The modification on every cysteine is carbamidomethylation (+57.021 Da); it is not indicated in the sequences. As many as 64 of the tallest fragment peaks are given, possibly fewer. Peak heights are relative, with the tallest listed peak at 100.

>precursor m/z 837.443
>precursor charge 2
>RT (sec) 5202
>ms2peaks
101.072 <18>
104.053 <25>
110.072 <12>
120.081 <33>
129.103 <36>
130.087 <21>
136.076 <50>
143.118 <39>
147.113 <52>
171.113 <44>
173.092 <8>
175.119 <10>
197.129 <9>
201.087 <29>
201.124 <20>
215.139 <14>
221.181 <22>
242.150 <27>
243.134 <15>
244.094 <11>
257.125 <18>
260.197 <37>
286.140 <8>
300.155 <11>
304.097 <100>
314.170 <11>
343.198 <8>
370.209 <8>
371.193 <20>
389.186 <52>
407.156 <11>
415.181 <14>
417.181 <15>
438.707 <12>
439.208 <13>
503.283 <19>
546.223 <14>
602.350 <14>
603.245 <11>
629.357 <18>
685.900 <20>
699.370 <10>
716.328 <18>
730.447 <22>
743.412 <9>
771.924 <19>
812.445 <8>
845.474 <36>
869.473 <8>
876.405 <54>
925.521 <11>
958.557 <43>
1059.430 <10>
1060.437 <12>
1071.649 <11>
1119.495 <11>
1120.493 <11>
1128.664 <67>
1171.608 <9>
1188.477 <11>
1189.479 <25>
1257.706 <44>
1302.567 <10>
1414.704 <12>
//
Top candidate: MGDIEGLIDKVNELK
Conf.: very high
Alternatives: none in contention
PTMs: none
Calculated monoisotopic mass: 1672.8706 Da
Matched intensity: 63%
Bond coverage: 13 of 14
Source protein: Signal recognition particle subunit SRP54 (SRP54, P61011)
Taxon: Homo sapiens
Order not shown by the fragments: N12-E13
Marked peaks:
- M immonium, 104.053
- y1-H2O, 129.103
- y1-NH3, 130.087
- int. GL-CO, 143.118
- y1, 147.113
- int. GL, 171.113
- int. IE-CO, 215.139
- int. IE, 243.134
- int. NE, 244.094
- y2, 260.197
- int. GDI, 286.140
- int. IEG, 300.155
- b3, 304.097
- int. DKV, 343.198
- a4, 389.186
- int. GDIE, 415.181
- b4, 417.181
- y4, 503.283
- b5, 546.223
- y5, 602.350
- b6, 603.245
- y11(2+), 629.357
- y12(2+), 685.900
- b7, 716.328
- y6, 730.447
- y13(2+), 743.412
- y14(2+), 771.924
- y7, 845.474
- y8, 958.557
- y9, 1071.649
- y10, 1128.664
- b11, 1171.608
- y11, 1257.706

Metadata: The sample analysed here came from Homo sapiens. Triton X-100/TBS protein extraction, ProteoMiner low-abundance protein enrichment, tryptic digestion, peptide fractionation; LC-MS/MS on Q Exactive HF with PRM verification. The sample: material: kidney tissue; method: LC-MS/MS, Q Exactive HF. Which fragmentation method? HCD.